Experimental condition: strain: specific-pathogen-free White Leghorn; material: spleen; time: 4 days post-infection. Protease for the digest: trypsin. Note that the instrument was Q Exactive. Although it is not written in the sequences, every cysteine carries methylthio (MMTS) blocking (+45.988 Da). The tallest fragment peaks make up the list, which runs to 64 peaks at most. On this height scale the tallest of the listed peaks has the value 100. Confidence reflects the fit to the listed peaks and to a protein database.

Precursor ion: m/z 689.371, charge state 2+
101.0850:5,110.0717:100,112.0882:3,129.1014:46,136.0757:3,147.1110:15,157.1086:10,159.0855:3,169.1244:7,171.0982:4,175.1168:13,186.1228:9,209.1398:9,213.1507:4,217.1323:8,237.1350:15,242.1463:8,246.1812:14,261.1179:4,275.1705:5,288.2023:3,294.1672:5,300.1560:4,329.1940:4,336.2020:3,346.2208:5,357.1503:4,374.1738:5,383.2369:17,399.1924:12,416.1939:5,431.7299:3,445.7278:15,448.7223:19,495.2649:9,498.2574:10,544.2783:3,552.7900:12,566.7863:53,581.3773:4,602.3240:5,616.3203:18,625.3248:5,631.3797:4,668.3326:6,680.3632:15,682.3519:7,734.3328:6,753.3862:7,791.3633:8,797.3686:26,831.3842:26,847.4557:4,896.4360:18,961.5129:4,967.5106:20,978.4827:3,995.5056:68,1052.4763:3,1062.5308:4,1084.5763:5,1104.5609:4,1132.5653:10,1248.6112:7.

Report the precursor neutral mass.
The m/z less the proton mass (1.00728), all multiplied by 2, is 1376.727 Da.

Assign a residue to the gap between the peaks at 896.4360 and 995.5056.
The interval measures 99.0696 and matches valine (V), residue mass 99.0684.

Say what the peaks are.
147.1110  y_1 +K
246.1812  y_2 +V
383.2369  y_3 +H
581.3773  y_5 +VV
1084.5763  y_10
294.1672  b_2 +RH
797.3686  b_7
399.1924  b_7++
896.4360  b_8 +V
448.7223  b_8++
995.5056  b_9 +V
498.2574  b_9++
1132.5653  b_10 +H
566.7863  b_10++
616.3203  b_11++ +V
129.1014  y_1-H2O
978.4827  b_9-NH3
967.5106  a_9
680.3632  parent-H2O++
209.1398  internal VH-CO
237.1350  internal VH
336.2020  internal VVH
110.0717  imm H
112.0882  imm R-NH3

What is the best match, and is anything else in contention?
RHPGSFDVVHVK - very strong

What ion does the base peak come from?
m/z 110.0717: imm H, the immonium ion of histidine.